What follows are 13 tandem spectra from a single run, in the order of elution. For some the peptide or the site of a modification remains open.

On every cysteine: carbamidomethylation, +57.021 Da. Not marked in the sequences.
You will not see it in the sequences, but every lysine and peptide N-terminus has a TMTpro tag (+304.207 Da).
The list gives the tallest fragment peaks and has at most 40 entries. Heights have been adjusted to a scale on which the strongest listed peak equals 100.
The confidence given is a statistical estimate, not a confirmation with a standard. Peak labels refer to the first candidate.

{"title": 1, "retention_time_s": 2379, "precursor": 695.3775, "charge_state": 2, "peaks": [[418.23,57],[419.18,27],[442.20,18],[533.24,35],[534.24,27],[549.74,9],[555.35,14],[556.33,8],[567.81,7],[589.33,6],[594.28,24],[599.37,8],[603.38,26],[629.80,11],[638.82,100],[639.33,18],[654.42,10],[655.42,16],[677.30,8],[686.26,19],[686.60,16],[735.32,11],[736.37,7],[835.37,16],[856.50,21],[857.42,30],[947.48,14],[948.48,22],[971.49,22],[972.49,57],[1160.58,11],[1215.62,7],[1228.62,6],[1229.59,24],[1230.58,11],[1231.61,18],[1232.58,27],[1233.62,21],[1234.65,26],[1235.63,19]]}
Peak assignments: 418.23 = y4 | 533.24 = y5 | 971.49 = b6 | 856.50 = b5 | 442.20 = b1 | 555.35 = b2 | 947.48 = y9 | 735.32 = y7 | 654.42 = b3
Potential peptides: {"HLVSDDGSVR selected as M+1": "confident"}
Theoretical neutral mass: 1387.7380 Da; Bonds covered: 5 of 9; Neutral mass: 1388.740 Da (M+1 peak)

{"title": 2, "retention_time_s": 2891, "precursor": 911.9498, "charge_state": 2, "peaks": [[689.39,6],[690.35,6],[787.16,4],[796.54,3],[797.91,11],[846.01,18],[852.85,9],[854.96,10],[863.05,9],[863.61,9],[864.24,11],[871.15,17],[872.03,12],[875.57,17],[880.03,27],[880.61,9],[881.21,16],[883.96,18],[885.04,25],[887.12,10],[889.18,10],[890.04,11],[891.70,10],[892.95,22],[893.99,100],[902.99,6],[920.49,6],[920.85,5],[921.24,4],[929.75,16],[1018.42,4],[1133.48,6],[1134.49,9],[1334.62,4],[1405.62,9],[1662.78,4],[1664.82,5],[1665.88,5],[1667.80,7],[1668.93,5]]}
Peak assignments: 875.57 = a8 | 1133.48 = b10 | 1018.42 = b9
Potential peptides: {"LGGAGGADDDAEATAAR selected as M+1": "possible"}
Neutral mass: 1821.885 Da (M+1 peak)

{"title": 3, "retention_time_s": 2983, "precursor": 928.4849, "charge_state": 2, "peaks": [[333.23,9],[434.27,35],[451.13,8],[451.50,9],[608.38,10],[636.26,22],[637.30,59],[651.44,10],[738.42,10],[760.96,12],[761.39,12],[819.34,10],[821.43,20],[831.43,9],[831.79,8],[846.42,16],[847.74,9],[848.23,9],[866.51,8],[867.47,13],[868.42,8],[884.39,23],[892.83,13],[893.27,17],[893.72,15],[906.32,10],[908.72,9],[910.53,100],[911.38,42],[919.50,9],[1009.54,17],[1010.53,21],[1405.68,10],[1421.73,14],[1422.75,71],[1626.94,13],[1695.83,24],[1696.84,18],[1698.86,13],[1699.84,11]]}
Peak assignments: 434.27 = b1 | 1009.54 = y7 | 846.42 = b5 | 1421.73 = y11 | 867.47 = y5 | 651.44 = y3 | 738.42 = y4 | 451.50 = y1 | 868.42 = y5 isotope
Potential peptides: {"EPAEDAAESAEK selected as M+1": "probable"}
Theoretical neutral mass: 1853.9504 Da; Bonds covered: 6 of 11; Protein: Phosphatidylglycerol--prolipoprotein diacylglyceryl transferase (lgt, A0A291Q656); Neutral mass: 1854.955 Da (M+1 peak)

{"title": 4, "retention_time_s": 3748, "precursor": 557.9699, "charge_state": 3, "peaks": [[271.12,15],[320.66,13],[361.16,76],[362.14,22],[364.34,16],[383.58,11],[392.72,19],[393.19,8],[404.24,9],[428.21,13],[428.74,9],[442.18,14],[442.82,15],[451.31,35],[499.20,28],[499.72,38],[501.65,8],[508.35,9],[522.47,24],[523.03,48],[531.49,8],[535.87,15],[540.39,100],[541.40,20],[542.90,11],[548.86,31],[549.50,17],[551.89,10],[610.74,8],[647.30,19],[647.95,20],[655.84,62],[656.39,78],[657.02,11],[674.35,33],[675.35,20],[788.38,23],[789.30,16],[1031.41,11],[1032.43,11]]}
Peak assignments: 361.16 = y2 | 655.84 = b10 2+ | 499.72 = b7 2+ | 674.35 = y5 | 788.38 = y6 | 362.14 = y2 isotope | 392.72 = b5 2+ | 364.34 = b4 2+ | 789.30 = y6 isotope | 271.12 = b2 2+ | 442.18 = b6 2+ | 320.66 = b3 2+ | 1031.41 = y9 | 551.89 = parent-H2O 3+ | 404.24 = b1
Potential peptides: {"VHVSGVNPTDWR selected as M+1": "confident"}
Theoretical neutral mass: 1669.8861 Da; Bonds covered: 8 of 11; Protein: Bifunctional protein: zinc-containing alcohol dehydrogenase, quinone oxidoreductase (NADPH:quinone reductase), Similar to arginate lyase (KY5_7318, A0A291QLE4); Neutral mass: 1670.888 Da (M+1 peak)

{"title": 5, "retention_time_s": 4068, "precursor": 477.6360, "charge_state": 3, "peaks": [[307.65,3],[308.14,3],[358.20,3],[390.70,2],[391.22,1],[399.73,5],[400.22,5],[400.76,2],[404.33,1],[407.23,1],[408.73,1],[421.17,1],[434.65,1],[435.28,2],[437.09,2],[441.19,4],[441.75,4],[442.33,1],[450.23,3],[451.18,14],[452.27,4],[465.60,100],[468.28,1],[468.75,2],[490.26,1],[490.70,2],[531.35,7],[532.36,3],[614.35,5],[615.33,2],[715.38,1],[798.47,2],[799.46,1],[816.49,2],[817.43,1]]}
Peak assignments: 451.18 = y1 | 531.35 = b2 | 614.35 = y2 | 399.73 = b5-H2O 2+ | 441.19 = y5-H2O 2+ | 452.27 = y1 isotope | 450.23 = y5 2+ | 532.36 = b2 isotope | 307.65 = y2 2+ | 615.33 = y2 isotope | 798.47 = b5-H2O | 799.46 = b5-H2O isotope
Potential peptides: {"IIPSTYK selected as M+1": "confident"}
Theoretical neutral mass: 1428.8837 Da; Bonds covered: 3 of 6; Protein: Glutamate synthase [NADPH] large chain (KY5_2001c, A0A291Q5M9); Neutral mass: 1429.886 Da (M+1 peak)

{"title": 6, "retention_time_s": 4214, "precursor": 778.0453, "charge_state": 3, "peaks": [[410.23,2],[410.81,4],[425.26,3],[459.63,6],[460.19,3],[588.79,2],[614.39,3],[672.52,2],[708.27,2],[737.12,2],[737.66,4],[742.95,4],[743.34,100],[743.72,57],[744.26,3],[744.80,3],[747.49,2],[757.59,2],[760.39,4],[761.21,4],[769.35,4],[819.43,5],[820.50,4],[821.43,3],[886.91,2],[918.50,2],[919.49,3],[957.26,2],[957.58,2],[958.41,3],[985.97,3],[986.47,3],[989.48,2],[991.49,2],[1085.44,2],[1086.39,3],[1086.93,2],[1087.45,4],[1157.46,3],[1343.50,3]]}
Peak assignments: 819.43 = b5 | 614.39 = y11 2+ | 425.26 = y3 | 1085.44 = y9 | 989.48 = b7 | 918.50 = b6
Potential peptides: {"EWAGAVADAAEDTDAEHLR selected as M+1": "probable"}
Theoretical neutral mass: 2330.1100 Da; Bonds covered: 6 of 18; Protein: TPR repeat (KY5_3498c, A0A291QAG2); Neutral mass: 2331.114 Da (M+1 peak)

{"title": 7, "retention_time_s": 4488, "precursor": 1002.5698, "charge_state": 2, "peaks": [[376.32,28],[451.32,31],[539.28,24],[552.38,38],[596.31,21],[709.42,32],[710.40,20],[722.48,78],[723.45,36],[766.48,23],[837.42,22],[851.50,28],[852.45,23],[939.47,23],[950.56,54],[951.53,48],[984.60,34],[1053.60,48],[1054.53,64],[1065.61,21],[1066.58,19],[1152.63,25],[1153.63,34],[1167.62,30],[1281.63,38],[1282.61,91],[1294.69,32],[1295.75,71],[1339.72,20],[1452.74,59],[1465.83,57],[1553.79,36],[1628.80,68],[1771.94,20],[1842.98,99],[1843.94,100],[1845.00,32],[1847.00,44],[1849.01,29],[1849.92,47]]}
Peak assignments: 722.48 = y4 | 950.56 = y6 | 1053.60 = b8 | 552.38 = y2 | 1281.63 = b10 | 723.45 = y4 isotope | 709.42 = b4 | 1294.69 = y10 | 451.32 = y1 | 851.50 = y5 | 376.32 = b1 | 1152.63 = b9 | 539.28 = b2 | 766.48 = b5 | 837.42 = b6 | 596.31 = b3 | 1065.61 = y7
Potential peptides: {"AYGLGATDVEGLTK selected as M+1": "confident"}
Theoretical neutral mass: 2002.1232 Da; Bonds covered: 12 of 13; Protein: Ferric hydroxamate ABC transporter, periplasmic substrate binding protein FhuD (KY5_0692c, A0A291Q1U5); Neutral mass: 2003.125 Da (M+1 peak)

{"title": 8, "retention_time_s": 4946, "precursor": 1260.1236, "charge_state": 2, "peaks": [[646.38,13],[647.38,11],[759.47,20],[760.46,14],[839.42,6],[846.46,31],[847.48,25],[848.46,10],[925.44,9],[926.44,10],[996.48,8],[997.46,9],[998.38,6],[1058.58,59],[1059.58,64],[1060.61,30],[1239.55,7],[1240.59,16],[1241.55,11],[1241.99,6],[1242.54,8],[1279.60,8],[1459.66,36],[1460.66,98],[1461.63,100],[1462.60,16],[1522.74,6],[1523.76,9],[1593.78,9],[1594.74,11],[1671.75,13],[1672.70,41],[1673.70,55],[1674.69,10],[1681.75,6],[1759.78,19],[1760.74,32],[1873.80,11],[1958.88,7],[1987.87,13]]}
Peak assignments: 1058.58 = b8 | 1459.66 = y14 | 846.46 = b6 | 759.47 = b5 | 1671.75 = y16 | 646.38 = b4 | 926.44 = b7-NH3 | 925.44 = y9 | 996.48 = y10 | 1239.55 = y12
Potential peptides: {"GGLNLSPDGYGWASGGYIADSR selected as M+2": "likely", "GGLN(deam)LSPDGYGWASGGYIADSR selected as M+1": "unlikely"}
A deamidated peptide is hard to tell from a heavier isotope of the unmodified one.
Protein: Putative secreted protein (KY5_0172, A0A291Q0G6); Neutral mass: 2518.233 Da (M+2 peak)

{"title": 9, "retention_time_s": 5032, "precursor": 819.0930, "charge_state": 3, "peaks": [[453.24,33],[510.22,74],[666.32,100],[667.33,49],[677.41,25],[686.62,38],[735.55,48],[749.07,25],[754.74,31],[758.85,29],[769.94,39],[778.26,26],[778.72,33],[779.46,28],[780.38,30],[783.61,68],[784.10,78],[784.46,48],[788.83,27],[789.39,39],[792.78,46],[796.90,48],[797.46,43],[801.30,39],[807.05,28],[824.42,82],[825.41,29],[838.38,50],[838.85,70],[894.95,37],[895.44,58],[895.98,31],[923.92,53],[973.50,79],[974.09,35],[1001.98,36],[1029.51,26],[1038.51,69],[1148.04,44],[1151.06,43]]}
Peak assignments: 666.32 = y6 | 824.42 = b5 | 973.50 = y19 2+ or b17 2+ | 510.22 = y4 | 838.85 = b14 2+ | 895.44 = b15 2+ | 923.92 = b16 2+ | 667.33 = y6 isotope | 789.39 = b13 2+ | 1001.98 = y20 2+ or b18 2+ | 453.24 = y3 | 758.85 = y15-NH3 2+ or y15-H2O 2+ | 825.41 = b5 isotope | 779.46 = y7 | 807.05 = y16-H2O 2+ | 677.41 = b4
Potential peptides: {"FGPAM(ox)PPGVTTEAVLGVGYDR selected as M+1": "probable"}
Theoretical neutral mass: 2453.2585 Da; Bonds covered: 8 of 20; Protein: Phosphodiester glycosidase domain-containing protein (KY5_0768, A0A291Q2S0); Neutral mass: 2454.257 Da (M+1 peak)

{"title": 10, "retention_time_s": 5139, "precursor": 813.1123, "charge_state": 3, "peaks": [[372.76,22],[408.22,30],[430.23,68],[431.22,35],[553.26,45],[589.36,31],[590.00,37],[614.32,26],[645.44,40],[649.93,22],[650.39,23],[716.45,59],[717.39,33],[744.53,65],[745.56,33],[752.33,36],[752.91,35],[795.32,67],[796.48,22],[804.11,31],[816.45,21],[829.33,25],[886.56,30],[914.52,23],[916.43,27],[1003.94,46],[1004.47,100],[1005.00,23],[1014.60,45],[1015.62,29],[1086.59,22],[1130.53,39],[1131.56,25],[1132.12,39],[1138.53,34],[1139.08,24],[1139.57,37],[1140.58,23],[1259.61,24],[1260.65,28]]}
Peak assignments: 744.53 = b5 | 716.45 = y5 | 1014.60 = b8 | 553.26 = y4 | 645.44 = b4 | 1130.53 = y9 | 752.91 = b12-H2O 2+ | 717.39 = y5 isotope | 745.56 = b5 isotope | 589.36 = b9 2+ | 408.22 = y6 2+ or b6 2+ | 886.56 = b7 | 1015.62 = b8 isotope | 916.43 = y16-NH3 2+ or y16-H2O 2+ | 1259.61 = y10 | 914.52 = y7 | 372.76 = b5 2+
Potential peptides: {"LVAGVAAQYESEVVYHQIR selected as M+1": "confident"}
Theoretical neutral mass: 2435.3133 Da; Bonds covered: 9 of 18; Neutral mass: 2436.315 Da (M+1 peak)

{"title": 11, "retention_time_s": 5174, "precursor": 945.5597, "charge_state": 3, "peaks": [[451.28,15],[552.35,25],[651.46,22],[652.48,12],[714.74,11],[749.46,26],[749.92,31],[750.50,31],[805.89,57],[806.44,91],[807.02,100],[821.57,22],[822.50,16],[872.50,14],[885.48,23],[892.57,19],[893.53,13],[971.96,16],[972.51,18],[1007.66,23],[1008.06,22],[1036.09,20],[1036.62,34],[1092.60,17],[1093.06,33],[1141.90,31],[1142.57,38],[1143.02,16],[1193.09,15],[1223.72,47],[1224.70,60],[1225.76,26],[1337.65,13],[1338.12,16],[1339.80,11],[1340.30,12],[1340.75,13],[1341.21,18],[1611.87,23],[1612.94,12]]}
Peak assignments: 806.44 = b10 2+ | 1223.72 = y9 | 749.92 = b9 2+ | 1141.90 = b17 2+ | 552.35 = y2 | 821.57 = y5 | 651.46 = y3 | 892.57 = y6 | 1092.60 = b16 2+ | 971.96 = b13 2+ | 451.28 = y1 | 893.53 = y6 isotope | 652.48 = y3 isotope
Potential peptides: {"EGGKPTTFALPYAAGLVTK selected as M+1": "probable"}
Theoretical neutral mass: 2832.6571 Da; Bonds covered: 7 of 18; Protein: Ferric iron ABC transporter, iron-binding protein (KY5_2996c, A0A291Q9A5); Neutral mass: 2833.657 Da (M+1 peak)

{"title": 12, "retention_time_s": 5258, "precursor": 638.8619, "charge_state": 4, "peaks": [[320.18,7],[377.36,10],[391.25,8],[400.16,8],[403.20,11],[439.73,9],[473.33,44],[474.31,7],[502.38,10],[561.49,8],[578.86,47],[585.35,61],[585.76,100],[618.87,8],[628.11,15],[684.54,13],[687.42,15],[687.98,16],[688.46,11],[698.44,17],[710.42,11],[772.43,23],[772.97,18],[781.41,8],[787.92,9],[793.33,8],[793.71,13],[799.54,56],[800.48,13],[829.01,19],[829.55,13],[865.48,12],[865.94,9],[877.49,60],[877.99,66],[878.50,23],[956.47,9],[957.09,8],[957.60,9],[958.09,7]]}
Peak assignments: 585.76 = y17 3+ | 877.99 = y17 2+ | 799.54 = b6 | 473.33 = b2 | 772.43 = y15 2+ | 829.01 = y16 2+ | 698.44 = b5 | 687.42 = y13 2+ | 800.48 = b6 isotope | 865.48 = b16 2+ | 403.20 = y3 | 710.42 = y6 | 502.38 = y4 | 956.47 = y19 2+ | 781.41 = b6-H2O | 618.87 = y12 2+ | 561.49 = y11 2+ | 474.31 = b2 isotope | 320.18 = y5 2+
Potential peptides: {"PAPAGTPLGLHDGLAGIAHVLDR": "confident"}
Theoretical neutral mass: 2551.4195 Da; Bonds covered: 14 of 22; Protein: non-specific serine/threonine protein kinase (KY5_2389c, A0A291Q7F2); Neutral mass: 2551.418 Da

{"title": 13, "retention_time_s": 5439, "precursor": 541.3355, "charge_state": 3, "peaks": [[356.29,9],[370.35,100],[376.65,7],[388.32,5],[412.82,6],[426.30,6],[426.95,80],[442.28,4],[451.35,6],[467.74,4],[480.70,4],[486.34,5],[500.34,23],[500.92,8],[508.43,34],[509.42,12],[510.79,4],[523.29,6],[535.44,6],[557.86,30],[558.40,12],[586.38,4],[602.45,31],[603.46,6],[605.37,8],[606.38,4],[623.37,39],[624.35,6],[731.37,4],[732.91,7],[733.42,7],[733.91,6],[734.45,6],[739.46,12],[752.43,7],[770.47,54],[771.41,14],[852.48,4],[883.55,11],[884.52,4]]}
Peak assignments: 370.35 = b4 2+ | 426.95 = b5 2+ | 770.47 = y4 | 623.37 = y3 | 508.43 = y2 | 602.45 = b3 | 557.86 = b7 2+ | 500.34 = b6 2+ | 771.41 = y4 isotope | 739.46 = b4 | 509.42 = y2 isotope | 883.55 = y5 | 605.37 = y3-H2O | 624.35 = y3 isotope | 603.46 = b3 isotope | 451.35 = y1 | 586.38 = b8 2+ | 510.79 = y6 2+ | 442.28 = y5 2+ | 884.52 = y5 isotope
Potential peptides: {"LLAHLFN(deam)GK": "confident"}
Theoretical neutral mass: 1620.9849 Da; Bonds covered: 6 of 8; Neutral mass: 1620.985 Da

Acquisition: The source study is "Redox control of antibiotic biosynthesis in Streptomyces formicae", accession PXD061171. Species sampled: Streptomyces formicae. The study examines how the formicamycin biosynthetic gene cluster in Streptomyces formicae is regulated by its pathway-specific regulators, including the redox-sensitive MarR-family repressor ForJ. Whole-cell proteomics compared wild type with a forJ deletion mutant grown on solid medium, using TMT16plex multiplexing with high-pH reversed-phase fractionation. Recorded for this sample: material: whole-cell biomass; medium: SFM agar; time: 5 days growth. Proteolysis was carried out with trypsin. Fragmentation: CID; instrument: Orbitrap Eclipse. Fragment masses are of low resolution, good to about 0.5 m/z.